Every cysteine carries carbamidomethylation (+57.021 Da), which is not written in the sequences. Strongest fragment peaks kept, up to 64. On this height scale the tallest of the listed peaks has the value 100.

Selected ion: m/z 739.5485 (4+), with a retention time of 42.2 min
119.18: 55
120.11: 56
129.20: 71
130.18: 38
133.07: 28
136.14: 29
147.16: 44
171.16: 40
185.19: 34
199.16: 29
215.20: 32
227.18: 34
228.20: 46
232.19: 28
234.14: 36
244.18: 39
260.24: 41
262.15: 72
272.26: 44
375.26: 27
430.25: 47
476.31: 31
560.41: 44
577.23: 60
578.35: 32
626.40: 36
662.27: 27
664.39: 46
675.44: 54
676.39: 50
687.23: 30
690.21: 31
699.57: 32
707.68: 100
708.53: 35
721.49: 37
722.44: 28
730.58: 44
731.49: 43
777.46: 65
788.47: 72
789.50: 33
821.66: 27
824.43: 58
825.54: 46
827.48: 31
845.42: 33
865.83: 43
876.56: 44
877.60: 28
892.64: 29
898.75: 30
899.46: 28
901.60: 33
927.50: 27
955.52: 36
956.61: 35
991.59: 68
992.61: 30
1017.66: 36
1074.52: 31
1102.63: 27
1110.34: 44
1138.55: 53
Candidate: TCVDTCGEGCKDHFGEFMCSTSEIK
Estimated probability: 0.99
Mods: only the fixed ones
Calculated monoisotopic mass: 2954.1649 Da
Bond coverage: 10 of 24
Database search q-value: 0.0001
Protein's organism: Exaiptasia diaphana
Observed mass: 2954.165 Da
Peak annotations: b2 = 262.15 | b5 = 577.23 | y7 = 824.43 | immonium F = 120.11 | y6 = 664.39 | y19^2+ = 1110.34 | y1 = 147.16 | y2 = 260.24 | y8 = 955.52 | a2 = 234.14 | y4 = 476.31 | y21^3+ or b21^3+ = 827.48 | y23^3+ = 898.75 | y15-18^2+ or b23^3+ = 899.46 | b16^2+ = 927.50 | y9 = 1102.63

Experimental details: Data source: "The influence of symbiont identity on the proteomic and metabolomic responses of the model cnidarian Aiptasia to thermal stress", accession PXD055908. The origin of the sample is Exaiptasia diaphana. Conditions of this sample: material: host tissue fraction (symbionts removed). Protein digestion was performed with trypsin. Fragmentation was carried out by HCD, with Orbitrap Fusion Lumos as the instrument. Low-resolution MS/MS; allow 0.5 m/z on fragment masses.